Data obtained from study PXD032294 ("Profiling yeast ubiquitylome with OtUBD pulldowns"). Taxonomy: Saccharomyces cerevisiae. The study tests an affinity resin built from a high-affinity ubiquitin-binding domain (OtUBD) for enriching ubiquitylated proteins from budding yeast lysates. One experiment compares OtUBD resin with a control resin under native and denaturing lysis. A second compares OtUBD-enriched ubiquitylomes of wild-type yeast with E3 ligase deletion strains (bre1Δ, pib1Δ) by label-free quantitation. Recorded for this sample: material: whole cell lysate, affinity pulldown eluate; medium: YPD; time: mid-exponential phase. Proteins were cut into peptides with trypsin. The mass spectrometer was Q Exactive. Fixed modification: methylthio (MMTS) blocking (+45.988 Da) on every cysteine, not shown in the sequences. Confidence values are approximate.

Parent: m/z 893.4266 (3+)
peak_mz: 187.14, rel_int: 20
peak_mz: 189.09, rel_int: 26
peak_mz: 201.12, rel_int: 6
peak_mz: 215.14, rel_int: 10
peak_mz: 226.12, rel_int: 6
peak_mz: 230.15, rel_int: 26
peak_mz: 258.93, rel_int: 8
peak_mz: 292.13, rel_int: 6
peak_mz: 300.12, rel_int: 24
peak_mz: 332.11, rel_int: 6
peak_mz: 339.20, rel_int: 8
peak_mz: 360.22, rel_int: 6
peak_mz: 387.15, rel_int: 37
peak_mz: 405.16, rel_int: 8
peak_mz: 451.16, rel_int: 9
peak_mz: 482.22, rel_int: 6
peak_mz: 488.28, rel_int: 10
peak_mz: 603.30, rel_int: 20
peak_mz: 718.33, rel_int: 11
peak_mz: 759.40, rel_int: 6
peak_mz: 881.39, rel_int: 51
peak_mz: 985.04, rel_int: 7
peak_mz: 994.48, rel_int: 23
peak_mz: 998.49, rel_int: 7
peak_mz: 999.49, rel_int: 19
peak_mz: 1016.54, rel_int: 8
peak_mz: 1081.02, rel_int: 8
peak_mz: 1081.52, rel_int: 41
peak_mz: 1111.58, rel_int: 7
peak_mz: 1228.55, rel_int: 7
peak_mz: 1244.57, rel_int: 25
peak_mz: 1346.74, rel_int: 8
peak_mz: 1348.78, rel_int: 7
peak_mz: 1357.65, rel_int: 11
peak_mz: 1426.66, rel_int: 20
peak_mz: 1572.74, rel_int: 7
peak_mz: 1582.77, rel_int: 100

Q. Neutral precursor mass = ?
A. Result 2677.258 Da; calc: (m/z − 1.00728) × 3.

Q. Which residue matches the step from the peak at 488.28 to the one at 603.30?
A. Measured gap 115.02 versus residue mass 115.03: a match to aspartate (D).

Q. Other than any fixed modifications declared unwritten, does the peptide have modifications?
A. No, none to report.

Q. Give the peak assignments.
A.
- 187.14: internal LT-CO
- 189.09: b(2)+
- 201.12: internal SI
- 215.14: internal LT
- 226.12: internal PQ
- 230.15: internal TK
- 300.12: b(3)-H2O+
- 339.20: internal PQL
- 387.15: b(4)-H2O+
- 405.16: b(4)+
- 451.16: internal CSLT
- 488.28: y(4)+
- 603.30: y(5)+
- 718.33: y(6)+
- 881.39: y(7)+
- 994.48: y(8)+
- 1081.02: y(18)++
- 1081.52: y(9)+
- 1244.57: y(10)+
- 1357.65: y(11)+
- 1582.77: y(13)+

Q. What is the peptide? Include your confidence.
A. STESICSLTKPQLYSLYDDDVVR
Chance of being right: 99%